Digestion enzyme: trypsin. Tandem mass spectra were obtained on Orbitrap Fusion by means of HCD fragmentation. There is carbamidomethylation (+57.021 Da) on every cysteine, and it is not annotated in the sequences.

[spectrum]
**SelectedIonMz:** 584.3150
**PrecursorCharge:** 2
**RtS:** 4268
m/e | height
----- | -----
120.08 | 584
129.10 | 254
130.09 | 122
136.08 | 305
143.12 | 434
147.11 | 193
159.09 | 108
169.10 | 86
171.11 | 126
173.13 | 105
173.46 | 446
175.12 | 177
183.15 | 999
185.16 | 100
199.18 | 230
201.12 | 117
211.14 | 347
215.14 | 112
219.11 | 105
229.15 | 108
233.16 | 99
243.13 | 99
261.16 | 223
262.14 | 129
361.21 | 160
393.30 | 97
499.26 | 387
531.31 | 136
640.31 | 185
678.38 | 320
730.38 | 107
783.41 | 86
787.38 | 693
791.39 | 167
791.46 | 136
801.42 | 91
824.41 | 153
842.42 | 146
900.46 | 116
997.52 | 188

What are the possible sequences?
GIPIFTFMNK
ID confidence: very high
Other candidates: none

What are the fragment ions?
147.11: y(1), 261.16: y(2), 640.31: y(5), 787.38: y(6), 900.46: y(7), 997.52: y(8), 499.26: y(8)^2, 171.11: b(2), 129.10: y(1)-H2O, 130.09: y(1)-NH3, 143.12: a(2), 120.08: imm F

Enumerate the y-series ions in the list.
y1, y2, y5, y6, y7 and y8.

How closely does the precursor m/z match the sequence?
Calculated m/z 584.3152 implies an error of -0.3 ppm.

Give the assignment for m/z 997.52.
At m/z 997.52: y(8), corresponding to the last 8 residues (PIFTFMNK), charge 1+.